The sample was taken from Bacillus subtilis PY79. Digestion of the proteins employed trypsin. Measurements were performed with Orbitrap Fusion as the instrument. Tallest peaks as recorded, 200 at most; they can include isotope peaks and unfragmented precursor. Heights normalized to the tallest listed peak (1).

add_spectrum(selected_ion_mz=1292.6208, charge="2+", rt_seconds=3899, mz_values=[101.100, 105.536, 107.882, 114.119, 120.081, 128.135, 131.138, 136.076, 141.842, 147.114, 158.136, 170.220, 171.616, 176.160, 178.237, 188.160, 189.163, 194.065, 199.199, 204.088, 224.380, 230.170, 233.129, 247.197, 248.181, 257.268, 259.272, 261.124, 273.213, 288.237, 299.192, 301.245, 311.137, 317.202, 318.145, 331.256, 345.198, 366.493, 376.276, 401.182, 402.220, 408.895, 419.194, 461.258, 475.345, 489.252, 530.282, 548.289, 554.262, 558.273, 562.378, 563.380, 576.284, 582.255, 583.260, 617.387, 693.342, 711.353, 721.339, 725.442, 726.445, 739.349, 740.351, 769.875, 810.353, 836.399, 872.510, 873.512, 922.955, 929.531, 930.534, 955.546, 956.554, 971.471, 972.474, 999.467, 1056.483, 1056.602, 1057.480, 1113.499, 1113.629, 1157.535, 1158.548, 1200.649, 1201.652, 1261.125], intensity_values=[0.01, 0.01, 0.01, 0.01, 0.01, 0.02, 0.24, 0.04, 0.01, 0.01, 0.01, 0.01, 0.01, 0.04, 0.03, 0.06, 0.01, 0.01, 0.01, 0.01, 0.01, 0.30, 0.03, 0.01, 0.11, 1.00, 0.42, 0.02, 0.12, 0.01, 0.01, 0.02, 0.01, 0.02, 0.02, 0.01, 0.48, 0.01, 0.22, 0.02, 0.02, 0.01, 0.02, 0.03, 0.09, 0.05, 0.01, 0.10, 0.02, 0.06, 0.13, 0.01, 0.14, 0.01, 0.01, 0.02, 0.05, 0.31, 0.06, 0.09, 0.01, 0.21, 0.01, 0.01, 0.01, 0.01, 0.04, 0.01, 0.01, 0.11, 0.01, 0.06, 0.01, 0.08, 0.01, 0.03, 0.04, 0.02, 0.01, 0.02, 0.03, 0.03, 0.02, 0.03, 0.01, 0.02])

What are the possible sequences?
(tmt)-N(deam)GSSYPYGTYSGTM(ox)FYSVK(tmt) [very strong]

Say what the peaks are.
345.198 b1, 711.353 a5, 230.170 tag ion, 131.138 tag reporter, 376.276 y1, 739.349 b5, 576.284 b4, 562.378 y3, 548.289 a4, 475.345 y2, 725.442 y4, 971.471 a7, 955.546 y6-64, 558.273 b4-18, 721.339 b5-18, 489.252 b3, 872.510 y5, 1056.483 b8, 136.076 Imm-Y, 999.467 b7, 1200.649 y9-64, 461.258 a3, 1157.535 b9, 318.145 int. PYG, 317.202 a1, 128.135 tag reporter, 1056.602 y7-64, 402.220 b2, 1158.548 b9 iso1, 419.194 int. PYGT, 836.399 b6, 582.255 int. PYGTY, 120.081 Imm-F, 1201.652 y9-64 iso1, 873.512 y5 iso1, 740.351 b5 iso1, 583.260 int. PYGTY iso1, 956.554 y6-64 iso1, 1057.480 b8 iso1, 563.380 y3 iso1, 726.445 y4 iso1, 972.474 a7 iso1

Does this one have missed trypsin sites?
None present.

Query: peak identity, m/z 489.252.
m/z 489.252 is due to b3, that is, the first 3 residues (NGS), charge 1+.

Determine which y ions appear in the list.
y1, y2, y3, y4 and y5.

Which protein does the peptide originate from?
Extracellular metalloprotease (mpr, P39790), residues 166 to 184.